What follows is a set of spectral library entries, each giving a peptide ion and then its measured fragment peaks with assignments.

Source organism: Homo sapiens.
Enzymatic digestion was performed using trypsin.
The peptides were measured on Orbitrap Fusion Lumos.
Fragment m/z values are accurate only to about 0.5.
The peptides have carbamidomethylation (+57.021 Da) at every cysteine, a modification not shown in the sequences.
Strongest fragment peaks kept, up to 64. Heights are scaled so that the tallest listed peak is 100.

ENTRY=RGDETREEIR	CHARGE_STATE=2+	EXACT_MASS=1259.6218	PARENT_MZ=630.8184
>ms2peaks
129.07 (6) a1;
175.16 (10) y1;
288.21 (8) y2;
329.18 (6) b3;
416.27 (21);
417.26 (6);
451.92 (3);
456.37 (3);
466.37 (4);
474.03 (3);
475.98 (2);
484.36 (4);
485.37 (3);
487.18 (3);
499.62 (3);
500.34 (3);
505.44 (3);
506.40 (3);
507.50 (3);
514.38 (3);
515.42 (3);
517.30 (4);
518.55 (3);
521.97 (3);
523.05 (4);
528.34 (3) y4-18;
530.11 (3);
532.45 (4);
533.45 (6);
534.33 (3);
541.18 (3) b5-18;
543.11 (4);
547.90 (3);
549.98 (3);
552.97 (11) y9^2;
554.21 (4);
555.50 (4);
558.96 (3);
564.12 (2);
565.03 (3);
572.44 (3);
573.34 (3);
574.32 (2);
578.04 (3);
580.22 (3);
581.33 (5);
582.51 (5);
586.54 (4);
591.56 (4);
599.94 (8);
601.06 (15);
603.40 (4);
604.61 (3);
608.86 (14);
609.75 (8);
610.39 (8);
611.15 (2);
612.53 (12);
613.38 (20);
614.39 (5);
622.06 (100) precursor-18^2;
622.94 (30);
624.68 (3);
932.61 (3) y7
$$$$
Reliability: high, 99%